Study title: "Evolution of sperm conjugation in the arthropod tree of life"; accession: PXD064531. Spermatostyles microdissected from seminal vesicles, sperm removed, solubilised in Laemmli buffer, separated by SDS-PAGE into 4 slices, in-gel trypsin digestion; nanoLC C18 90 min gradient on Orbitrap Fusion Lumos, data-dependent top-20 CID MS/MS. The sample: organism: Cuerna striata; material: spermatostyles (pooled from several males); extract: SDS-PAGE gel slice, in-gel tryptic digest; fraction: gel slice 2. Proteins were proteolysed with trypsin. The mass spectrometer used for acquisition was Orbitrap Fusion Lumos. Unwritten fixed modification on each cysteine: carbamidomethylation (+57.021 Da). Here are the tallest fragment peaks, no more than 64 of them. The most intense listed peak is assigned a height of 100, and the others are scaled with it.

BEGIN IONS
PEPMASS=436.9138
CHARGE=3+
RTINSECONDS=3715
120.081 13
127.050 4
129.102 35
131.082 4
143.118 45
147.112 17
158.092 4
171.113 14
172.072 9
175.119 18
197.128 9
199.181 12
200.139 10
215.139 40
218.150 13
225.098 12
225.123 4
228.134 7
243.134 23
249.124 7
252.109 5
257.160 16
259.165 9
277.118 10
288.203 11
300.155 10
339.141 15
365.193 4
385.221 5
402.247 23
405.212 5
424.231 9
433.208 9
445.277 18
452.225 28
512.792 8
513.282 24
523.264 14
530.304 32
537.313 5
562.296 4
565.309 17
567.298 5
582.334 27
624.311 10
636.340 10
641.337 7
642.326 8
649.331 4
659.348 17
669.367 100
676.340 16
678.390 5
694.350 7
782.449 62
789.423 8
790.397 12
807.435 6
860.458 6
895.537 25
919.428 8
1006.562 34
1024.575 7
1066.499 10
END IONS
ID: GGGIELISHNIAK (99%)
Formula: C57H97N17O18
Monoisotopic mass: 1307.7197 Da
Precursor error: -0.1 ppm
Bond coverage: 9 of 12
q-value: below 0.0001
Precursor neutral mass: 1307.720 Da
Order not fixed by the main ion series: N10-I11
Labelled peaks: y6 (669.367); y7 (782.449); y1-18 (129.102); y9-18 (1006.562); internal ISHN (452.225); y5 (582.334); y8 (895.537); y4 (445.277); y5-17 (565.309); y1 (147.112); internal SHN (339.141); y2 (218.150); internal GIE (300.155); y2-18 (200.139); b3 (172.072); y9^2 (512.792); internal GGI (228.134); y9 (1024.575); internal HNI (365.193)
Another precursor seems to contribute: IKFEMEQNLR/3 at m/z 436.56, with y1 (175.119); y2 (288.203); y3 (402.247); y4 (530.304); y5 (659.348); y7 (919.428); y8 (1066.499)